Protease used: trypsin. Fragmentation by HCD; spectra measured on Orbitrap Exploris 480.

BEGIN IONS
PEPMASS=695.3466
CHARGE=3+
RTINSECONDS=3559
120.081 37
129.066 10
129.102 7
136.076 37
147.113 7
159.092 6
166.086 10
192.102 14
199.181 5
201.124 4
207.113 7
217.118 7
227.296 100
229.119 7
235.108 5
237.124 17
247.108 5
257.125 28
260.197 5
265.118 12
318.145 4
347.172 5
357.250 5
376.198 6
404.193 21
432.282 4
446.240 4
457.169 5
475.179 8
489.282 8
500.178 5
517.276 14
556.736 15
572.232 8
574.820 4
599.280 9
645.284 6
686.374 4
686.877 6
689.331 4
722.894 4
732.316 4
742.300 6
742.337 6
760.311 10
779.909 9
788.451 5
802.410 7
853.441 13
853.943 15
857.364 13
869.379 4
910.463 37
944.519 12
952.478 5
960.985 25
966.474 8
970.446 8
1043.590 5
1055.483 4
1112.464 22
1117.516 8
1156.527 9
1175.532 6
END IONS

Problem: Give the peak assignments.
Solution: {"y1": 147.113, "y2": 260.197, "y4": 432.282, "y7": 788.451, "y12(2+)": 686.877, "y14(2+)": 779.909, "y15(2+)": 853.441, "y16(2+)": 910.463, "y17(2+)": 960.985, "b2": 265.118, "b9": 1112.464, "b9(2+)": 556.736, "y1-18": 129.102, "y17-17(2+)": 952.478, "b2-18": 247.108, "a2": 237.124, "imm F": 120.081, "imm Y": 136.076, "y15(2+) M+1": 853.943}

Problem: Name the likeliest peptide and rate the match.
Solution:
- YTNFDAERDALNIETAIK | 0.99

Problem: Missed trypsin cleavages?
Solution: 1 in total, after R8.

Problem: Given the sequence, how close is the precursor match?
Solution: The calculated value is m/z 695.3480, and the resulting error is -2.0 ppm.